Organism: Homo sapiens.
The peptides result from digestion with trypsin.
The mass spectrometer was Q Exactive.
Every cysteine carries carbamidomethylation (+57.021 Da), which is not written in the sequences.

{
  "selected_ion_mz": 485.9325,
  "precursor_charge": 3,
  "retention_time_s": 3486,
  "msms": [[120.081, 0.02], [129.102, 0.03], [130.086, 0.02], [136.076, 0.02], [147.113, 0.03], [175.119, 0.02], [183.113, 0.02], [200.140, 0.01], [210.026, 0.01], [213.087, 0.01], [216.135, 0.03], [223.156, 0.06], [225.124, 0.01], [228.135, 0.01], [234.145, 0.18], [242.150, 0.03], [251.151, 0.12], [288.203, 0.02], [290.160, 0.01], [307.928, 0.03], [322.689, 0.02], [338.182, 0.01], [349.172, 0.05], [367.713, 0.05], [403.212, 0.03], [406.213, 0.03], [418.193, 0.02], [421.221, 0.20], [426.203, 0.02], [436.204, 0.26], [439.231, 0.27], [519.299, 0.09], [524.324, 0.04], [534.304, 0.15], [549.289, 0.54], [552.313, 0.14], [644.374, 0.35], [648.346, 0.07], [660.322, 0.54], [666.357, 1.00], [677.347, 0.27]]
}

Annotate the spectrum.
* 147.113 = y1
* 234.145 = y2
* 349.172 = y3
* 436.204 = y4
* 549.289 = y5
* 677.347 = y6
* 251.151 = b2
* 338.182 = b3
* 439.231 = b4
* 552.313 = b5
* 666.357 = b6
* 129.102 = y1-H2O
* 130.086 = y1-NH3
* 216.135 = y2-H2O
* 418.193 = y4-H2O
* 660.322 = y6-NH3
* 421.221 = b4-H2O
* 534.304 = b5-H2O
* 648.346 = b6-H2O
* 223.156 = a2
* 200.140 = internal LN-CO
* 228.135 = internal LN
* 242.150 = internal IQ

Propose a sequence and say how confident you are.
* HISTLNIQLSDSK, probability 0.99

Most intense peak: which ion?
The signal at m/z 666.357 is annotated b6: the first 6 residues (HISTLN), charge 1+.

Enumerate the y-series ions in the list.
y1, y2, y3, y4, y5 and y6.